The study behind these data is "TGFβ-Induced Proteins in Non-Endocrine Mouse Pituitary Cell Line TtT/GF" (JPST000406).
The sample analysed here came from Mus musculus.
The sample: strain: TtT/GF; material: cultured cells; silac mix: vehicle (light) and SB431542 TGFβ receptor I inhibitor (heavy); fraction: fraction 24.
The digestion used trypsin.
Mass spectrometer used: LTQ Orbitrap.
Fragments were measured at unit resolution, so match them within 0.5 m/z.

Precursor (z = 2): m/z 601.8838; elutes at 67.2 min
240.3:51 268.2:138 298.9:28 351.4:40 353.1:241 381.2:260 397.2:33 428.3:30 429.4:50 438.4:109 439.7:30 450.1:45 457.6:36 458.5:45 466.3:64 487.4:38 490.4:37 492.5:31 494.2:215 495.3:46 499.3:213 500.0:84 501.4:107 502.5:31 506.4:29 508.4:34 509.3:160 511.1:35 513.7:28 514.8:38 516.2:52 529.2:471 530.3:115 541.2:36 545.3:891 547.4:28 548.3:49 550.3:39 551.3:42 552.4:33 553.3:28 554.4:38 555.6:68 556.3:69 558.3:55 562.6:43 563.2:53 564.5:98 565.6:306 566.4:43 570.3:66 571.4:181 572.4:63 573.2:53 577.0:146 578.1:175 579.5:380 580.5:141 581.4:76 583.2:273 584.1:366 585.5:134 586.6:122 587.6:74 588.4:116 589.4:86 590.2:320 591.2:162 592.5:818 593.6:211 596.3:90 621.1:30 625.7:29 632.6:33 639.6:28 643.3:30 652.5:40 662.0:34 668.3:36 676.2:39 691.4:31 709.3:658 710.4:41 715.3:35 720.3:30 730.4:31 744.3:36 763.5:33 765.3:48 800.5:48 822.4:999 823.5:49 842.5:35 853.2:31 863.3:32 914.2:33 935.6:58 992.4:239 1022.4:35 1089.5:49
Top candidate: IPGIIISASAVR(+6)
How sure: high, 99%
Could also be: none
Modified residues: a heavy SILAC label on R12 | Formula: C48[13C]6H97N15O15 | Theoretical neutral mass: 1201.7490 Da | Matched intensity: 44% | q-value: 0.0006 | Order taken from the database: S9-R12
Peak labels: y4 = 438.4, y5 = 509.3, y6 = 596.3, y7 = 709.3, y8 = 822.4, y9 = 935.6, y10 = 992.4, y11 = 1089.5, y11++ = 545.3, b3 = 268.2, b4 = 381.2, b5 = 494.2, b8 = 765.3, y7-H2O = 691.4, a4 = 353.1, a5 = 466.3, parent-H2O++ = 592.5, b5 isotope = 495.3, y7 isotope = 710.4, y8 isotope = 823.5